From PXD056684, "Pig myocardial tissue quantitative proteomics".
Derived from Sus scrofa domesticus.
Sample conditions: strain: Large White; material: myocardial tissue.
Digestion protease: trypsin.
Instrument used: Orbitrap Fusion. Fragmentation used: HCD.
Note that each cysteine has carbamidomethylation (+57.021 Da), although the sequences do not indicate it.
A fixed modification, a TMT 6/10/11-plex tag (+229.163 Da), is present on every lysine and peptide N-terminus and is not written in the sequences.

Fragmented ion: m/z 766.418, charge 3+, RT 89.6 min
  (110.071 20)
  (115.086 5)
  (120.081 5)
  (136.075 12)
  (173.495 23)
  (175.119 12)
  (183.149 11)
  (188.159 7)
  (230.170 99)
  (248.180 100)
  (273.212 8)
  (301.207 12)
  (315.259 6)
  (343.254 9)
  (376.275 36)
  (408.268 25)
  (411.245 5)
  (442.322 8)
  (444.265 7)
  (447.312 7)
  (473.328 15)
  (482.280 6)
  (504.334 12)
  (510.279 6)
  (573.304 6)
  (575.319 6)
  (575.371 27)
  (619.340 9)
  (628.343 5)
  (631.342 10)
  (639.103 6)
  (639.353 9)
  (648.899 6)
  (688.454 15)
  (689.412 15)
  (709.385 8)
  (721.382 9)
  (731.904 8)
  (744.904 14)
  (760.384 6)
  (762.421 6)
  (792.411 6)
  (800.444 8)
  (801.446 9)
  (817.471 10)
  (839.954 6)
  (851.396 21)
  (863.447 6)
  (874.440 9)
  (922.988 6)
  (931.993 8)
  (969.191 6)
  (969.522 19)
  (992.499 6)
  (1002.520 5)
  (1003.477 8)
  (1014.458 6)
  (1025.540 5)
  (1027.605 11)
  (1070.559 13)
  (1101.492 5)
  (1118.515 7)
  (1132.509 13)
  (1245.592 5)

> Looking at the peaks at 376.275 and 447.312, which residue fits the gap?
A difference of 71.037 is observed; it matches alanine (A), residue mass 71.037.

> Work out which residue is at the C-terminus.
Lysine (K)

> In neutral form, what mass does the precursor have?
(m/z − 1.00728) × 3 = 2296.232 Da.

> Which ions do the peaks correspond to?
376.275 = y1 +K | 447.312 = y2 +A | 575.371 = y4 +GA | 688.454 = y5 +L | 301.207 = b1 +A | 631.342 = b4 +CAV | 760.384 = b5 +E | 1003.477 = b7 +NE | 1132.509 = b8 +E | 1245.592 = b9 +L | 273.212 = a1 | 110.071 = H immonium | 230.170 = whole tag

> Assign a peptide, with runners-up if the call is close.
ACAVENEELVQHLGAAK
ID confidence: confident, 98%

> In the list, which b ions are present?
b1, b4, b5, b7, b8 and b9.

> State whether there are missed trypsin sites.
Zero missed sites.